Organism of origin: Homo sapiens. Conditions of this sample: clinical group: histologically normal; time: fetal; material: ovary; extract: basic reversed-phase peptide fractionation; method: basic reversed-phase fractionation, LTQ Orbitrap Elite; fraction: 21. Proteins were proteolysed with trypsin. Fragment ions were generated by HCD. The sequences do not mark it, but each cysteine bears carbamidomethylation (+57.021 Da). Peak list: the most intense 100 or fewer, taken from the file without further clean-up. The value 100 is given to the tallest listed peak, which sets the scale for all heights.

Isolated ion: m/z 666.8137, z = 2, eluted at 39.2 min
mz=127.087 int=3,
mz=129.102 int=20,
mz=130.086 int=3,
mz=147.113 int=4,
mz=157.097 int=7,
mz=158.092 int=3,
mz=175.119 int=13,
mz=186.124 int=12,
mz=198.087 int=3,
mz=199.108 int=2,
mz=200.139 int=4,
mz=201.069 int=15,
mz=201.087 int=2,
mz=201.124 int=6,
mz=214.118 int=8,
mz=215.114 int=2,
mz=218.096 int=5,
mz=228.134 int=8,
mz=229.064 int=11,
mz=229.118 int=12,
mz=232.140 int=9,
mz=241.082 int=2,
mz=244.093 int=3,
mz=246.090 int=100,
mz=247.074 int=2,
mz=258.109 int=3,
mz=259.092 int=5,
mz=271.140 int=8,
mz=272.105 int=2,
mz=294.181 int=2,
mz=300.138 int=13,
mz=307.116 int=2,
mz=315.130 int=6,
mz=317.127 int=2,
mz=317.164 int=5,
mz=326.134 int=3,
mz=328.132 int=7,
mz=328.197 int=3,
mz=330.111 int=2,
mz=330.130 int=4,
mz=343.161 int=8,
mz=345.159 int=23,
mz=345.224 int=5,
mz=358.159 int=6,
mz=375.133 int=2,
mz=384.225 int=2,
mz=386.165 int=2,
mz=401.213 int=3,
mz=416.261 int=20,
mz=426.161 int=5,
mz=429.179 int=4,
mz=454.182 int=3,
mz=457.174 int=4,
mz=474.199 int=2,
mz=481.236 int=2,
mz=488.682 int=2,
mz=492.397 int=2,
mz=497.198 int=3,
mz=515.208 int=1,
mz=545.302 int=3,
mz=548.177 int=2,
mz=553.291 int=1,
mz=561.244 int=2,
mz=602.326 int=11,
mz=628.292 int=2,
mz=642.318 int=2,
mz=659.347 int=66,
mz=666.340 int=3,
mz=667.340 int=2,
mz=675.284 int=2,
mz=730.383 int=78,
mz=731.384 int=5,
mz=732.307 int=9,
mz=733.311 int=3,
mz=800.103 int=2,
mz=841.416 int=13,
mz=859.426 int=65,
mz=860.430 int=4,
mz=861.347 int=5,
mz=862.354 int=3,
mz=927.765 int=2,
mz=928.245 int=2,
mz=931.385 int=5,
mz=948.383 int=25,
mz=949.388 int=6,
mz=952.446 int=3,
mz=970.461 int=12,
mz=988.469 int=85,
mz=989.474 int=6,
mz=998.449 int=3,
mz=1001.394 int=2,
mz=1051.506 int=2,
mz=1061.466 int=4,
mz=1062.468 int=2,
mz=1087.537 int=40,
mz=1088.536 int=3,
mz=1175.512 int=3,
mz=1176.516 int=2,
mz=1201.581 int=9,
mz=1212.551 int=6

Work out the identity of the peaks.
175.119 -> y1 +R | 232.140 -> y2 +G | 345.224 -> y3 +L | 416.261 -> y4 +A | 545.302 -> y5 +E | 602.326 -> y6 +G | 659.347 -> y7 +G | 730.383 -> y8 +A | 859.426 -> y9 +E | 988.469 -> y10 +E | 1087.537 -> y11 +V | 1201.581 -> y12 +N | 246.090 -> b2 +MN | 345.159 -> b3 +V | 474.199 -> b4 +E | 158.092 -> y1-NH3 | 215.114 -> y2-NH3 | 328.197 -> y3-NH3 | 642.318 -> y7-NH3 | 841.416 -> y9-H2O | 970.461 -> y10-H2O | 229.064 -> b2-NH3 | 328.132 -> b3-NH3 | 457.174 -> b4-NH3 | 218.096 -> a2 | 317.164 -> a3 | 186.124 -> int NV-CO | 201.087 -> int EA | 201.124 -> int VE-CO | 214.118 -> int NV | 229.118 -> int VE | 241.082 -> int EE-H2O | 244.093 -> int GGE | 258.109 -> int EAG | 259.092 -> int EE | 315.130 -> int EAGG | 330.130 -> int EEA | 343.161 -> int NVE | 358.159 -> int VEE | 731.384 -> y8 13C | 860.430 -> y9 13C | 989.474 -> y10 13C | 1088.536 -> y11 13C

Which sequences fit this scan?
MNVEEAGGEALGR, probability 99%

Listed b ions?
b2, b3 and b4.

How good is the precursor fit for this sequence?
The mass error is -0.8 ppm, as the calculated m/z is 666.8143.

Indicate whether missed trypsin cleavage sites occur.
No missed sites.